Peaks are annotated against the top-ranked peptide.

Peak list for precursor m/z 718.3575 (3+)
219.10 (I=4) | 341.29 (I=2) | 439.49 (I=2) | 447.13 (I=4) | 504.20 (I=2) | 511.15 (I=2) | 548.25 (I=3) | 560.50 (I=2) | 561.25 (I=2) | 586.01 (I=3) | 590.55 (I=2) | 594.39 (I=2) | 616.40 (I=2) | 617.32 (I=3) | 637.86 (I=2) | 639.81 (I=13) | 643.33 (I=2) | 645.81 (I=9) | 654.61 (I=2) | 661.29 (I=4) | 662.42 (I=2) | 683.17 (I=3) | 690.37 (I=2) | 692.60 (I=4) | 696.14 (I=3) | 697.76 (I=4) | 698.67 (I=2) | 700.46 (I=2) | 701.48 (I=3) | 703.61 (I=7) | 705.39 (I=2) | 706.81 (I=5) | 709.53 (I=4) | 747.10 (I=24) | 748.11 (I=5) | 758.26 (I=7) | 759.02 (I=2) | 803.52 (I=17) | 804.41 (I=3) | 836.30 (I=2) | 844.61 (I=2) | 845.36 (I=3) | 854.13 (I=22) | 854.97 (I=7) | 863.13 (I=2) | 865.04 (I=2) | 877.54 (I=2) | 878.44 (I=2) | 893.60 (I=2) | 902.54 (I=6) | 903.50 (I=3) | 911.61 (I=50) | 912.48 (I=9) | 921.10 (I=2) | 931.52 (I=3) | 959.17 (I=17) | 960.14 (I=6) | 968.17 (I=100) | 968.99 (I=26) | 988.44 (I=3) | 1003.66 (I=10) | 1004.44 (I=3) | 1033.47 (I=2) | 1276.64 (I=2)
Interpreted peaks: 504.20: y4, 877.54: y7, 645.81: y11^2, 747.10: y13^2, 803.52: y14^2, 854.13: y15^2, 911.61: y16^2, 968.17: y17^2, 1003.66: y18^2, 219.10: b2, 447.13: b4, 548.25: b5, 661.29: b6, 1033.47: b10, 1276.64: b12, 988.44: y8-H2O, 959.17: y17-H2O^2, 639.81: y17-H2O^3, 662.42: b6 M+1
Putative peptide: FALDTLSN(+0.98)GLNEYPLYHGK (0.98)
Modified residues: deamidation on N8
Calculated mass: 2152.0477 Da
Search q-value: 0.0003
From protein: BtpA family membrane complex biogenesis protein (A0A8W8JV69)
Protein's organism: Magallana gigas
Measured neutral mass: 2152.051 Da
Residues the ladder does not order: S7-N8, G9-L10, N11-E12, Y13-L15, Y16-K19

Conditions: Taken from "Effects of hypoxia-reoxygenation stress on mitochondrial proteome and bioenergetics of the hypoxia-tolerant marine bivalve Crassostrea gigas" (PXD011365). The sample was prepared from Magallana gigas. The sample: material: gill mitochondria; extract: phosphoprotein-enriched mitochondrial proteins. Cleavage enzyme: trypsin. Fragment m/z values are accurate only to about 0.5.